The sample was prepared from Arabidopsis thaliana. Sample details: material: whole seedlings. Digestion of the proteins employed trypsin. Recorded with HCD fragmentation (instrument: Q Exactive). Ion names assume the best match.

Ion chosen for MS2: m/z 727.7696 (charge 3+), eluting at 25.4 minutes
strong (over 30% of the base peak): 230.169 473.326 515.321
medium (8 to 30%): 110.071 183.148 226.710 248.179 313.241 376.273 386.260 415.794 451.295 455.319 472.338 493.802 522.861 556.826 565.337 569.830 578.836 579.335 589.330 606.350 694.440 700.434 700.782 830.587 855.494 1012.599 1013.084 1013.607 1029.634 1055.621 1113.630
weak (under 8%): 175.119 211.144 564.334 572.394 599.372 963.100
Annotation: [(230.169, "tag ion"), (376.273, "y1"), (415.794, "y3²⁺"), (455.319, "y2-H2O"), (472.338, "y4²⁺"), (473.326, "y2"), (493.802, "b7²⁺"), (522.861, "y5²⁺"), (572.394, "internal-TIK(tmt)"), (589.330, "b3-NH3"), (606.350, "b3"), (830.587, "y3")]
Proposed peptide: (tmt)-YGRPLLGC(triox)TIK(tmt)PK(tmt)
How sure: probable
Could also be: none close
Monoisotopic mass: 2180.2960 Da; Share of listed intensity explained: 51%; Backbone bonds with an ion: 7 of 12; Observed mass: 2180.287 Da; Stretches of unproven order: Y1-R3, P4-G7